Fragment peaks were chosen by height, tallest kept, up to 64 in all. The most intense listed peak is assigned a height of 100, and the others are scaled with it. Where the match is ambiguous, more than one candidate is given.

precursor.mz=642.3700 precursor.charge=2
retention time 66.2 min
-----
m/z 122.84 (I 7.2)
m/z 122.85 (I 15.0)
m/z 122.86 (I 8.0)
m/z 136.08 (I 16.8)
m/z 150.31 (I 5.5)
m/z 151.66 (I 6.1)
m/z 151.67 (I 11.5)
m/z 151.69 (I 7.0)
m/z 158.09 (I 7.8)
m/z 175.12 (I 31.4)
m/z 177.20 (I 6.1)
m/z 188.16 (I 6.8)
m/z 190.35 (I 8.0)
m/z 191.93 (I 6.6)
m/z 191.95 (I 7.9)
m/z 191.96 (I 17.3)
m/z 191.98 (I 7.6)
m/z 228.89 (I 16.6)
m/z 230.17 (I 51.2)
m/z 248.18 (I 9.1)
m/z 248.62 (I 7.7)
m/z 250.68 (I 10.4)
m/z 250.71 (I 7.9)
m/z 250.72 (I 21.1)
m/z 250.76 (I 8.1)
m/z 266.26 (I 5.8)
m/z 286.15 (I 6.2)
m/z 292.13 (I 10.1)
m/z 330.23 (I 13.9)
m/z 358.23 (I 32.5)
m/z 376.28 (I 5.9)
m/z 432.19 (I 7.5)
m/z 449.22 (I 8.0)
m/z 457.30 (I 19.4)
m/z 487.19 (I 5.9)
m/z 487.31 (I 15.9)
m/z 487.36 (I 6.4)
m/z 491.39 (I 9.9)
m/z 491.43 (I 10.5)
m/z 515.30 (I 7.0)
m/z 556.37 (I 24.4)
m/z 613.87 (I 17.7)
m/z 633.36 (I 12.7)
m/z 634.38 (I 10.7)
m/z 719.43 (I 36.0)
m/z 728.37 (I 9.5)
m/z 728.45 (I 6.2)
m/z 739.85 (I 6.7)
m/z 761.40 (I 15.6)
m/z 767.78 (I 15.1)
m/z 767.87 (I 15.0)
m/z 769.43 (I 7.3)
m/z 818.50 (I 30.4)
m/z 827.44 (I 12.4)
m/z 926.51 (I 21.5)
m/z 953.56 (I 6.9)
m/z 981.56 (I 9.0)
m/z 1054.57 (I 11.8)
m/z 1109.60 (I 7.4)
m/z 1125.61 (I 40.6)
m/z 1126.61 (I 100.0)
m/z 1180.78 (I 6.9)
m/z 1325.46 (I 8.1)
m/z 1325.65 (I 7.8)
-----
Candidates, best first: {"(tmt)-QVVYVYQR": "confident"}
PTMs: a TMT 6/10/11-plex tag on the N-terminus
Elemental formula: C57[13C]4H95N14[15N]O15
Calculated mass: 1282.7237 Da
Cleavages seen: 7 of 7
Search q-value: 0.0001
Marked peaks:
-----
m/z 122.84 (I 7.2) = n/a
m/z 122.85 (I 15.0) = n/a
m/z 122.86 (I 8.0) = n/a
m/z 136.08 (I 16.8) = imm Y
m/z 150.31 (I 5.5) = n/a
m/z 151.66 (I 6.1) = n/a
m/z 151.67 (I 11.5) = n/a
m/z 151.69 (I 7.0) = n/a
m/z 158.09 (I 7.8) = y1-17
m/z 175.12 (I 31.4) = y1
m/z 177.20 (I 6.1) = n/a
m/z 188.16 (I 6.8) = n/a
m/z 190.35 (I 8.0) = n/a
m/z 191.93 (I 6.6) = n/a
m/z 191.95 (I 7.9) = n/a
m/z 191.96 (I 17.3) = n/a
m/z 191.98 (I 7.6) = n/a
m/z 228.89 (I 16.6) = n/a
m/z 230.17 (I 51.2) = intact tag
m/z 248.18 (I 9.1) = n/a
m/z 248.62 (I 7.7) = n/a
m/z 250.68 (I 10.4) = n/a
m/z 250.71 (I 7.9) = n/a
m/z 250.72 (I 21.1) = n/a
m/z 250.76 (I 8.1) = n/a
m/z 266.26 (I 5.8) = n/a
m/z 286.15 (I 6.2) = y2-17
m/z 292.13 (I 10.1) = n/a
m/z 330.23 (I 13.9) = a1
m/z 358.23 (I 32.5) = b1
m/z 376.28 (I 5.9) = n/a
m/z 432.19 (I 7.5) = n/a
m/z 449.22 (I 8.0) = y3-17
m/z 457.30 (I 19.4) = b2
m/z 487.19 (I 5.9) = n/a
m/z 487.31 (I 15.9) = n/a
m/z 487.36 (I 6.4) = n/a
m/z 491.39 (I 9.9) = n/a
m/z 491.43 (I 10.5) = n/a
m/z 515.30 (I 7.0) = n/a
m/z 556.37 (I 24.4) = b3
m/z 613.87 (I 17.7) = n/a
m/z 633.36 (I 12.7) = prec-18^2
m/z 634.38 (I 10.7) = n/a
m/z 719.43 (I 36.0) = b4
m/z 728.37 (I 9.5) = y5
m/z 728.45 (I 6.2) = n/a
m/z 739.85 (I 6.7) = n/a
m/z 761.40 (I 15.6) = n/a
m/z 767.78 (I 15.1) = n/a
m/z 767.87 (I 15.0) = n/a
m/z 769.43 (I 7.3) = n/a
m/z 818.50 (I 30.4) = b5
m/z 827.44 (I 12.4) = y6
m/z 926.51 (I 21.5) = y7
m/z 953.56 (I 6.9) = n/a
m/z 981.56 (I 9.0) = b6
m/z 1054.57 (I 11.8) = n/a
m/z 1109.60 (I 7.4) = n/a
m/z 1125.61 (I 40.6) = n/a
m/z 1126.61 (I 100.0) = n/a
m/z 1180.78 (I 6.9) = n/a
m/z 1325.46 (I 8.1) = n/a
m/z 1325.65 (I 7.8) = n/a
-----

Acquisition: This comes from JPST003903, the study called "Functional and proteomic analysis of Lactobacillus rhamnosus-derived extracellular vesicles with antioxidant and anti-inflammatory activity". Taxonomy: Lacticaseibacillus rhamnosus. The proteins underwent trypsin digestion. How were the ions fragmented? By HCD.